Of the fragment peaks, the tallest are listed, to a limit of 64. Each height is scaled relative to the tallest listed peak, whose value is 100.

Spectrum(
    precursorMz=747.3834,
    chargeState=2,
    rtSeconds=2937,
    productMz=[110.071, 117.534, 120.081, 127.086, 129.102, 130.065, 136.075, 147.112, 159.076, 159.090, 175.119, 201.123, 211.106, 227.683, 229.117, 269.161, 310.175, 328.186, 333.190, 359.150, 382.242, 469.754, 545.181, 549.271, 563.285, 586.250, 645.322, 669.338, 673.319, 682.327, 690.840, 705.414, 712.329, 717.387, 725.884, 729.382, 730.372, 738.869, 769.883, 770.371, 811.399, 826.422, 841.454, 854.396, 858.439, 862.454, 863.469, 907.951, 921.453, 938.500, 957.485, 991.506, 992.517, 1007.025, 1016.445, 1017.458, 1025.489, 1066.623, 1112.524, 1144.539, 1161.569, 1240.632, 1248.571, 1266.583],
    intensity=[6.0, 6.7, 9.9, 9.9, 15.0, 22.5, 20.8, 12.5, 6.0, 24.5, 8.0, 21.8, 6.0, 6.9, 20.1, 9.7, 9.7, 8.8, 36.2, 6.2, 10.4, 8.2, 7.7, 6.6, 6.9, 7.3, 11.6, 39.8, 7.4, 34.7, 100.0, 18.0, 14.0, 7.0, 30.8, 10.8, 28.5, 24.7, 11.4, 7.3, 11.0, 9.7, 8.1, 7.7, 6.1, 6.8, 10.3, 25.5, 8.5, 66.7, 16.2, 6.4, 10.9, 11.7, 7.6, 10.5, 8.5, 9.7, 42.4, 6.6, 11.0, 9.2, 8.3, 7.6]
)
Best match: IPK(+43.01)SDVVYTDWK [low, 60%]; (+43.01)-IPKSDVVYTDWK [very low, 25%]
The doubt is over which residue is modified.
Species: Homo sapiens
Fragment ions under the best match: 147.112 y1, 333.190 y2, 549.271 y4, 712.329 y5, 811.399 y6, 1025.489 y8, 1112.524 y9, 690.840 y11^2+, 382.242 b3, 1161.569 b10, 129.102 y1-H2O, 1266.583 y10-NH3, 682.327 y11-NH3^2+, 1144.539 b10-NH3, 738.869 p-NH3^2+, 136.075 immonium Y, 159.090 immonium W

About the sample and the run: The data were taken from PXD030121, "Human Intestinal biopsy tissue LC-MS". Species: Homo sapiens. Recorded for this sample: material: colon biopsy tissue; clinical group: severe ulcerative colitis; treatment: none (no infliximab history). The digest was prepared with trypsin. Instrument: Orbitrap Exploris 480; fragmentation: HCD.